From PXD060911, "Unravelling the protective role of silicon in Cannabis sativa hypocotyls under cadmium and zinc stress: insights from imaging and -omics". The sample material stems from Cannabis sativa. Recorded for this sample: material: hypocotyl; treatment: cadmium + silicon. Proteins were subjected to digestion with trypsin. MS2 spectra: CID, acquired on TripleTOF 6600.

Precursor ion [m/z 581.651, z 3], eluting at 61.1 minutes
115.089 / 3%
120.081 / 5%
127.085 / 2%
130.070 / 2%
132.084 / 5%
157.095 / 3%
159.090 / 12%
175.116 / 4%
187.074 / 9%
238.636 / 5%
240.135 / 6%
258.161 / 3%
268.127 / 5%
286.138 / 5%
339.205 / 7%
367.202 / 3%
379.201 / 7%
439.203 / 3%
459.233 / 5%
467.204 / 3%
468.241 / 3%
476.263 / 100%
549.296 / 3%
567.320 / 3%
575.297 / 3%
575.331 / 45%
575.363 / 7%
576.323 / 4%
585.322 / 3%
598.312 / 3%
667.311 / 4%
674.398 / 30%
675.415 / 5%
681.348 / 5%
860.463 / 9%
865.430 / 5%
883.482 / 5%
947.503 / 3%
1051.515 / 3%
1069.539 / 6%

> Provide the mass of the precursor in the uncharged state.
The expression (m/z − 1.00728) × 3 evaluates to 1741.931 Da.

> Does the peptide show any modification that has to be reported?
No, none to report.

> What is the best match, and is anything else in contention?
EGVVSLGGPSWVVPFGR (99%)

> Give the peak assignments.
175.116 -> y1; 476.263 -> y4; 238.636 -> y4^2+; 575.331 -> y5; 674.398 -> y6; 860.463 -> y7; 947.503 -> y8; 187.074 -> b2; 286.138 -> b3; 585.322 -> b6; 1069.539 -> b11; 459.233 -> y4-NH3; 268.127 -> b3-H2O; 367.202 -> b4-H2O; 567.320 -> b6-H2O; 681.348 -> b8-H2O; 865.430 -> b10-H2O; 1051.515 -> b11-H2O; 120.081 -> imm. F; 159.090 -> imm. W

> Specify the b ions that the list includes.
b2, b3, b6 and b11.

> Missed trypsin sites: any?
None present.